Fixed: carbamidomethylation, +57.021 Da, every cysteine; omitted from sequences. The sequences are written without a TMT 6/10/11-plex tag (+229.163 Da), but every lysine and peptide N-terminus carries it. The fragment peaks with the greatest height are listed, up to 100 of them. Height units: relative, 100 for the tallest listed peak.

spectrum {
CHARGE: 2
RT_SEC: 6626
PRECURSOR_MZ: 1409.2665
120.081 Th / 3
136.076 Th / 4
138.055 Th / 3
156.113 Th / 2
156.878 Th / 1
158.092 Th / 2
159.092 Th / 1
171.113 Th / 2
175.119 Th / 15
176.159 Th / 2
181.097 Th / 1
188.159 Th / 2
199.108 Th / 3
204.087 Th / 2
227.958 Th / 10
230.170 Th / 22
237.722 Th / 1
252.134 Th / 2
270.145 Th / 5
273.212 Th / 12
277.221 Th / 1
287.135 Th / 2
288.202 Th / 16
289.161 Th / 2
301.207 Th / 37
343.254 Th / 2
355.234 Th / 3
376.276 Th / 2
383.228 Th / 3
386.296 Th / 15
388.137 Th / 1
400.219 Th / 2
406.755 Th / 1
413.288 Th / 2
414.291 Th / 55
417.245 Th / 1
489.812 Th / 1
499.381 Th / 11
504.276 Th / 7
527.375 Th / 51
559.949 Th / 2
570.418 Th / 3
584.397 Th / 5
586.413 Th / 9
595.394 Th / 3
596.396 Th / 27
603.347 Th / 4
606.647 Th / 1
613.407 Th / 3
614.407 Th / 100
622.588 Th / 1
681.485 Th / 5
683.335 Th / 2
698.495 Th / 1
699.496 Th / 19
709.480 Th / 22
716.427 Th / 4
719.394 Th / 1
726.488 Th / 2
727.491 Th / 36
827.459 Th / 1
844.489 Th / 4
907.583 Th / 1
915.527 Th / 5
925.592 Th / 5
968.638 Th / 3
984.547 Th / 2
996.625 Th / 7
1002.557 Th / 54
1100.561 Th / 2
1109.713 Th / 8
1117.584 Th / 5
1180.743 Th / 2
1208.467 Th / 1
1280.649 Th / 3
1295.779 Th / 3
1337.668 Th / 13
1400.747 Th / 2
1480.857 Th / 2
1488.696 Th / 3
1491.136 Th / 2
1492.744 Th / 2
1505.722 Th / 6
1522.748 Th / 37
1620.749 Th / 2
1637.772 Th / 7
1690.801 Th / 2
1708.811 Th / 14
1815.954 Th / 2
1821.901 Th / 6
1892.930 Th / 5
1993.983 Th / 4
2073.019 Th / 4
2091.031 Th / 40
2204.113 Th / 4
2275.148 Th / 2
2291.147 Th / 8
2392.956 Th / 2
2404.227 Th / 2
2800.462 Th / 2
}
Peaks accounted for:
136.076  Imm-Y
158.092  y1-NH3
171.113  int(PT-CO)
175.119  y1
181.097  int(PT-H2O)
199.108  int(PT)
230.170  whole tag
252.134  int(PTA-H2O)
270.145  int(PTA)
273.212  a1
287.135  int(SAQ)
288.202  y2
301.207  b1
383.228  int(LPTA)
386.296  a2
400.219  y3-NH3
414.291  b2
417.245  y3
499.381  a3
504.276  y4
527.375  b3
586.413  a4
596.396  b4-H2O
603.347  y5
614.407  b4
699.496  a5
709.480  b5-H2O
716.427  y6
727.491  b5
827.459  y7-NH3
844.489  y7
907.583  b7-H2O
915.527  y8
925.592  b7
968.638  a8
984.547  y9-H2O
996.625  b8
1002.557  y9
1100.561  y10-NH3
1109.713  b9
1117.584  y10
1180.743  b10
1280.649  y11
1295.779  b11
1337.668  y12
1400.747  parent-NH3++
1480.857  b13
1505.722  y14-NH3
1522.748  y14
1620.749  y15-NH3
1637.772  y15
1690.801  y16-H2O
1708.811  y16
1815.954  b16
1821.901  y17
1892.930  y18
1993.983  y19
2073.019  y20-H2O
2091.031  y20
2204.113  y21
2291.147  y22
2404.227  y23
Assignment: ALLSLPTAIADNAGYDSAQLVSELR 0.99
Chemical formula: C121[13C]4H206N31[15N]O41
Calculated mass: 2816.5123 Da
Mass error: +2.2 ppm
Intensity explained: 90%
Protein match: T-complex protein 1 subunit beta (CCT2, Q9W392)
Location: 442-466
Organism: Drosophila melanogaster
Order taken from the database: N12-A13

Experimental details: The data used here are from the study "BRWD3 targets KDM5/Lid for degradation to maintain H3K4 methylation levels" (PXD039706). The sample originates from Drosophila melanogaster. Recorded for this sample: material: embryos; time: 18-24 h after egg laying; extract: anti-HA immunoprecipitation; mixed conditions: BRWD3-HA IP and Oregon-R control IP, 3 replicates each. The protease used was trypsin. Note that the data were acquired on Orbitrap Fusion with HCD fragmentation.